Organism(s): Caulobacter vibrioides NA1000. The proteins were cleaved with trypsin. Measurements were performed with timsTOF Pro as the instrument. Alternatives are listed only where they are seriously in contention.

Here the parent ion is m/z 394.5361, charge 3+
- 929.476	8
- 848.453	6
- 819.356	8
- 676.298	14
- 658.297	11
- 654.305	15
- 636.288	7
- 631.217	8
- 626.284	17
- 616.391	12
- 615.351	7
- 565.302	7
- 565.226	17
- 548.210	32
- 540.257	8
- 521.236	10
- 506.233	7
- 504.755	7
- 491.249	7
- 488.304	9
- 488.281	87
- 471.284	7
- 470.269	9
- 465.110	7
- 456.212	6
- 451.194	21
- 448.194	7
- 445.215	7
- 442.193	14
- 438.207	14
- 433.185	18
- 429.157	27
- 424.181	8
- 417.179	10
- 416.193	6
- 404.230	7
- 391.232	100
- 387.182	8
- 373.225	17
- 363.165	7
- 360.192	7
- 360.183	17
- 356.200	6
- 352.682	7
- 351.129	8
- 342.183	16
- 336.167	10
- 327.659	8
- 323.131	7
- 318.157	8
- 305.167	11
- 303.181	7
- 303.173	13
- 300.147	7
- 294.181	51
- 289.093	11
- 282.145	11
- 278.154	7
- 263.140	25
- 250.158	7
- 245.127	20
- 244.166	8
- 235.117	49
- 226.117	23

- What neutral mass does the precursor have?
  1180.586 Da. Working: subtract the proton mass 1.00728 from the m/z, then multiply by 3.

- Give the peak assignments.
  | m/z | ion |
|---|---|
| 294.181 | y_2+ |
| 391.232 | y_3+ |
| 488.281 | y_4+ |
| 616.391 | y_5+ |
| 235.117 | b_2+ |
| 336.167 | b_3+ |
| 451.194 | b_4+ |
| 373.225 | y_3-H2O+ |
| 929.476 | y_8-H2O+ |
| 318.157 | b_3-H2O+ |
| 433.185 | b_4-H2O+ |
| 548.210 | b_5-H2O+ |
| 676.298 | b_6-H2O+ |
| 387.182 | b_7-H2O++ |
| 245.127 | int. PF |
| 342.183 | int. PPF |
| 456.212 | int. DDKP |
| 654.305 | int. PTDDKP |

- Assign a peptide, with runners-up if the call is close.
  HPTDDKPPFK - 0.99

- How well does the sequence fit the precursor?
  Expected m/z 394.5365; deviation -1.0 ppm.

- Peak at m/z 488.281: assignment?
  m/z 488.281 is labelled y_4+, which refers to the last 4 residues (PPFK), charge 1+.

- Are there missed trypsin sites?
  The peptide contains none.